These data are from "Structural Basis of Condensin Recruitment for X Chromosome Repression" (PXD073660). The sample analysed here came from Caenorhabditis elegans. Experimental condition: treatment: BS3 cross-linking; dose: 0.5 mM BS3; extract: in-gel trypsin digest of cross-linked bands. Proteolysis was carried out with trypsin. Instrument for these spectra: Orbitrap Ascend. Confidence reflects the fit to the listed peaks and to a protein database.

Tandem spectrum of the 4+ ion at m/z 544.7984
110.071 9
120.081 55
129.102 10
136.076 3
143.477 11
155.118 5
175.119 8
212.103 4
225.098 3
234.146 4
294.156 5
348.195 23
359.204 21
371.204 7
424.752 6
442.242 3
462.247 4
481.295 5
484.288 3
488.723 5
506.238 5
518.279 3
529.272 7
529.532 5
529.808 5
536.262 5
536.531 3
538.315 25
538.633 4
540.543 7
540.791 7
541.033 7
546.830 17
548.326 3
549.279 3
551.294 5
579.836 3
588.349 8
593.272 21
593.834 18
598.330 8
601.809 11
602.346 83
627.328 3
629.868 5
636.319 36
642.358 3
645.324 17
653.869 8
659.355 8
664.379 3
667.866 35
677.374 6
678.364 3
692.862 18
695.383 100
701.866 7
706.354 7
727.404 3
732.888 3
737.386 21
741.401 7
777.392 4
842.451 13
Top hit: [Delta:H(2)C(2)]-KLALTASHINQMFPNIHSK, 85%
Monoisotopic mass: 2175.1623 Da; Intensity explained: 61%; Cleavages seen: 11 of 18; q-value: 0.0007; Taxon: Caenorhabditis elegans; Order not fixed by the main ion series: L2-H8, S18-K19
Peak identities: 695.383 y6 | 602.346 b11^2 | 120.081 imm(F) | 667.866 b12^2 | 538.315 b10^2 | 348.195 y6^2 | 593.834 b11-NH3^2 | 842.451 y7 | 129.102 y1-H2O | 110.071 imm(H) | 659.355 b12-NH3^2 | 598.330 y5 | 371.204 y3 | 540.791 prec-NH3^4+i | 540.543 prec-NH3^4 | 741.401 b13^2 | 677.374 y6-H2O | 424.752 b8^2 | 155.118 b1 | 529.808 b10-NH3^2 | 481.295 b9^2 | 462.247 int. PNIH | 212.103 int. PN | 234.146 y2 | 549.279 int. PNIHS | 732.888 b13-NH3^2 | 484.288 y4 | 225.098 int. SH